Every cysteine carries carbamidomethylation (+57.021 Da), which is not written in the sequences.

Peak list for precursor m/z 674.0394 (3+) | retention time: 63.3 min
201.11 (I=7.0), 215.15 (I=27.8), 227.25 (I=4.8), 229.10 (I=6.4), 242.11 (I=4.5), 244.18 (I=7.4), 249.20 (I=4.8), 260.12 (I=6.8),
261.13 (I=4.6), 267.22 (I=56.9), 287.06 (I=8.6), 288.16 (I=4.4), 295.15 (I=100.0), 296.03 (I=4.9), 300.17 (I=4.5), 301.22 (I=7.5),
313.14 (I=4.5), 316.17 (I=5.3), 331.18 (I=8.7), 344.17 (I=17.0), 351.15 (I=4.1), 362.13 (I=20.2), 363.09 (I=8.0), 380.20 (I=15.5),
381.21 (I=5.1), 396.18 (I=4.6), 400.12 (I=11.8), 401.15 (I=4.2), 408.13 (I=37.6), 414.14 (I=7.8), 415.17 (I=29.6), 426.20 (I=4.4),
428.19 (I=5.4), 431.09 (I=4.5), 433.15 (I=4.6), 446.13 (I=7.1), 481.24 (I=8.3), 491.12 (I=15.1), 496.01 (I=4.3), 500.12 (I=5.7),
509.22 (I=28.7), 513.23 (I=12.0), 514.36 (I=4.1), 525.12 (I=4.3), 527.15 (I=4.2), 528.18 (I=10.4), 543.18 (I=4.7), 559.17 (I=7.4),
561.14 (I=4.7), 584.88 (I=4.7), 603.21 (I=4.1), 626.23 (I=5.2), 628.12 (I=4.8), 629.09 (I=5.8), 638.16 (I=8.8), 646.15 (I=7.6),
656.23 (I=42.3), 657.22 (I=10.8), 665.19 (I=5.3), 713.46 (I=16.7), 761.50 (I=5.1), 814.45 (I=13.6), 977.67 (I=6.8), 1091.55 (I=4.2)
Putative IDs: {"SAQILSDLTNYTSIVLGPK": "99%"}
Modified residues: none | Molecular formula: C90H150N22O30 | Calculated mass: 2019.0888 Da | Precursor mass error: +3.7 ppm | Bond coverage: 8 of 18 | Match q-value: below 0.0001 | Protein: Heat-inducible transcription repressor HrcA (hrcA, P25499) | Protein's organism: Bacillus subtilis | Measured neutral mass: 2019.096 Da
Marked peaks: 244.18 y_2, 287.06 b_3, 301.22 y_3, 396.18 y_4-H2O, 400.12 b_4, 401.15 b_4+i, 408.13 y_8^2, 414.14 y_4, 513.23 y_5 or b_5, 713.46 y_7, 814.45 y_8, 1091.55 y_10

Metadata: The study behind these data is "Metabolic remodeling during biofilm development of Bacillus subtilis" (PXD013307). The sample was obtained from Bacillus subtilis subsp. subtilis NCIB 3610 = ATCC 6051 = DSM 10. Sample conditions: strain: NCIB 3610; material: pellicle biofilm cells; time: 28 h. The proteins were cleaved with trypsin. Fragmentation | HCD. Fragments were measured at unit resolution, so match them within 0.5 m/z.